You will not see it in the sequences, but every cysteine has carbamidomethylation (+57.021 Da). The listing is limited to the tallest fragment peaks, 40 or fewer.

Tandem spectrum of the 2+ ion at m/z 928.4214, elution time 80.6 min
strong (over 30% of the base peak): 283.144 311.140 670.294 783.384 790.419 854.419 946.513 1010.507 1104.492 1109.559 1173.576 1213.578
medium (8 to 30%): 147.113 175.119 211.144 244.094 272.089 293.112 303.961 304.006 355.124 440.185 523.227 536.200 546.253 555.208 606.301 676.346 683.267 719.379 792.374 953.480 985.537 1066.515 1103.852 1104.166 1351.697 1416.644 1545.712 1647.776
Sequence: FYEDQYGVALFNSM[Oxidation]R
Confidence: near certain, 99%
Close rivals: -
Elemental formula: C84H118N20O26S; Monoisotopic mass: 1854.8247 Da; Share of listed intensity explained: 69%; Cleavages seen: 11 of 14; From protein: Protein Niban 2 (NIBAN2, A0AAA9RW37); Location: 171-185; Neutral mass: 1854.828 Da; Residues the ladder does not order: F1-Y2, N12-M14
Annotation: y1+ = 175.119, DQ internal = 244.094, a2+ = 283.144, YE internal = 293.112, b2+ = 311.140, b3+ = 440.185, y4+ = 523.227, YEDQ internal = 536.200, b4+ = 555.208, y5-CH4SO+ = 606.301, y5+ = 670.294, b5+ = 683.267, y6-CH4SO+ = 719.379, y6+ = 783.384, y7-CH4SO+ = 790.419, y7+ = 854.419, y9-CH4SO+ = 946.513, y8+ = 953.480, y9+ = 1010.507, y10+ = 1173.576, y12+ = 1416.644, y13+ = 1545.712

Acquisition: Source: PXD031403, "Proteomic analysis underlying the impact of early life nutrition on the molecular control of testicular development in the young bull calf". This sample is of Bos taurus origin. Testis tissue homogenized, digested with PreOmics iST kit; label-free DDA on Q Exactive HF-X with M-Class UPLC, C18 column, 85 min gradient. Recorded for this sample: material: testes parenchyma. The proteins underwent trypsin digestion. Fragmentation mode: HCD.